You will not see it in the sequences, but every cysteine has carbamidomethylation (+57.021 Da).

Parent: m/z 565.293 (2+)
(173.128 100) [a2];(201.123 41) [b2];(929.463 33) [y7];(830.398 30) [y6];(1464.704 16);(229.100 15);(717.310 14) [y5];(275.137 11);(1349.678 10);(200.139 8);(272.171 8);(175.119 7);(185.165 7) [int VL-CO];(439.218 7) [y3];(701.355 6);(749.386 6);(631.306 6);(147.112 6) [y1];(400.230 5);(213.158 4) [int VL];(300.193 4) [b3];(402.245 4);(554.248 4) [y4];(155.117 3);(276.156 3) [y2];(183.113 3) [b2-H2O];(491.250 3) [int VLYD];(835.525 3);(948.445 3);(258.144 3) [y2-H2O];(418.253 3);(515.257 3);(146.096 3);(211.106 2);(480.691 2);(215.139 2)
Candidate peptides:
1. TVVLYDYEK [high]
Formula: C53H80N10O17; Calculated monoisotopic mass: 1128.5703 Da; Cleavages seen: 7 of 8; From protein: Pre-mRNA-processing factor 19 (prp-19, Q10051); Residues: 232-240; Organism: Caenorhabditis elegans; Precursor neutral mass: 1128.571 Da

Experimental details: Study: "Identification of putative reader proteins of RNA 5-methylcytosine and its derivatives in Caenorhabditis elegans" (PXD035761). The origin of the sample is Caenorhabditis elegans. Sample conditions: material: whole worm lysate, RNA bait pulldown; time: gravid adult; medium: NGM plates with E. coli HB101. Proteolysis: trypsin. Instrument for these spectra: Q Exactive. Processing: isotope clusters collapsed and converted to charge 1; other peaks left as measured.